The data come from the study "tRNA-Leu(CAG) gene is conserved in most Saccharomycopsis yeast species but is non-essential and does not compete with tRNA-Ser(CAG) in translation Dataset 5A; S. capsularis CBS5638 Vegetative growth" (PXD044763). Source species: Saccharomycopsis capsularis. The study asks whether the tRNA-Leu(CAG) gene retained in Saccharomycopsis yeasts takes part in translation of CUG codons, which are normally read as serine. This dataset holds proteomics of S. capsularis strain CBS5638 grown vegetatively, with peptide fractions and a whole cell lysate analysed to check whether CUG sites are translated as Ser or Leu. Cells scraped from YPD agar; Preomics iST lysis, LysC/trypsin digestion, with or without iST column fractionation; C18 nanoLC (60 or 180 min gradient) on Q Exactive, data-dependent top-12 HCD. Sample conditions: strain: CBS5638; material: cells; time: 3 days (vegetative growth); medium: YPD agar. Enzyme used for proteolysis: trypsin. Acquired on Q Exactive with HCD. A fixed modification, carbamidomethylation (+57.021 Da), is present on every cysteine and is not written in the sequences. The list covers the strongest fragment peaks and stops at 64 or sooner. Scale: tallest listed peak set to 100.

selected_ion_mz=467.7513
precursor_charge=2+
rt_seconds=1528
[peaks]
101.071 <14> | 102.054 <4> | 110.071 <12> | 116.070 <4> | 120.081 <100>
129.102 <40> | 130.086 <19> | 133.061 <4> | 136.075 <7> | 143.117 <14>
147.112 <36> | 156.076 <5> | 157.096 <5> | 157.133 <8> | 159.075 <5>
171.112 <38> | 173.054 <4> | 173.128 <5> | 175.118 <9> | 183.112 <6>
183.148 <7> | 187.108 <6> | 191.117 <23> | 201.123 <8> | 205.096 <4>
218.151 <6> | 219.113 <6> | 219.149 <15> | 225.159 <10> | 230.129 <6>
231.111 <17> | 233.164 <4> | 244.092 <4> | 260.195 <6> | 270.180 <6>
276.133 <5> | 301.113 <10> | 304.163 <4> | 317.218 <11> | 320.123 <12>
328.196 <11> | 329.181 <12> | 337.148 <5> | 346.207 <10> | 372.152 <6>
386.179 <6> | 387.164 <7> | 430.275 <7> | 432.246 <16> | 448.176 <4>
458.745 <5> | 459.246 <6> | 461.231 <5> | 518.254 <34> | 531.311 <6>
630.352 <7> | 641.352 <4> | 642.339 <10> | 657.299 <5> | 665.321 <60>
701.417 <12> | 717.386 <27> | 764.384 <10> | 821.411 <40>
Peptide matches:
* IGVFGDQAK 0.99
Modified residues: none
Cleavages seen: 8 of 8
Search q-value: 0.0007
Source protein: methionine--tRNA ligase (DASC09_005740, A0AAV5QEU7)
Measured neutral mass: 933.488 Da
Labelled peaks: [(101.071, "Q immonium"), (120.081, "F immonium"), (129.102, "y1-H2O"), (130.086, "y1-NH3"), (143.117, "a2"), (147.112, "y1"), (157.096, "internal-GV"), (171.112, "b2"), (173.054, "internal-GD"), (201.123, "y2-NH3"), (205.096, "internal-FG"), (218.151, "y2"), (244.092, "internal-DQ"), (270.180, "b3"), (301.113, "internal-GDQ"), (304.163, "internal-GVF"), (320.123, "internal-FGD"), (328.196, "y3-H2O"), (329.181, "y3-NH3"), (346.207, "y3"), (372.152, "internal-GDQA"), (458.745, "precursor-H2O++"), (461.231, "y4"), (518.254, "y5"), (665.321, "y6"), (764.384, "y7"), (821.411, "y8")]